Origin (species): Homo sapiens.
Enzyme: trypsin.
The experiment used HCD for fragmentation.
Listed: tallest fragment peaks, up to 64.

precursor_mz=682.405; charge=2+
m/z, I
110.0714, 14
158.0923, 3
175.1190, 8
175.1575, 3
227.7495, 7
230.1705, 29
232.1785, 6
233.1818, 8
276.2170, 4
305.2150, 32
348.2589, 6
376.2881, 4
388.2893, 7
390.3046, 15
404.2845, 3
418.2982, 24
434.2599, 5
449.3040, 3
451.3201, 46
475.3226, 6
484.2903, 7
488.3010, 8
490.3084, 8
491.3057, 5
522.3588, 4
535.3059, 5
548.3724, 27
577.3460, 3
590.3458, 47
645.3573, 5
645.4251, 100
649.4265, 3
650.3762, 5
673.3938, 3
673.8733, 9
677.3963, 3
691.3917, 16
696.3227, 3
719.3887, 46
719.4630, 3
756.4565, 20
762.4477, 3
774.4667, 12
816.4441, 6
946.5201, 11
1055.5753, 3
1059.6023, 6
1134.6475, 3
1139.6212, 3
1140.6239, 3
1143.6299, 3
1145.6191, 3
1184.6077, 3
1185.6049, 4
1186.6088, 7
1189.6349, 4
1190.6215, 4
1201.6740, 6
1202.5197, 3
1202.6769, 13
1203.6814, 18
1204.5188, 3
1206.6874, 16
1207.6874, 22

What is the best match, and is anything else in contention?
[TMTpro]-IGDEPPK[TMTpro]
Certainty: near certain

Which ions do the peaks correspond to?
y1 at 451.3201 | y2 at 548.3724 | y3 at 645.4251 | y4 at 774.4667 | y6 at 946.5201 | b1 at 418.2982 | b2 at 475.3226 | b3 at 590.3458 | b4 at 719.3887 | b5 at 816.4441 | y4-H2O at 756.4565 | a1 at 390.3046 | a4 at 691.3917 | whole tag at 305.2150

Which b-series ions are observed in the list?
b1, b2, b3, b4 and b5.

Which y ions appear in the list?
y1, y2, y3, y4 and y6.

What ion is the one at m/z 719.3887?
The peak at m/z 719.3887 is the ion b4, which here means the first 4 residues (IGDE), charge 1+.

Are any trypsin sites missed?
There are none.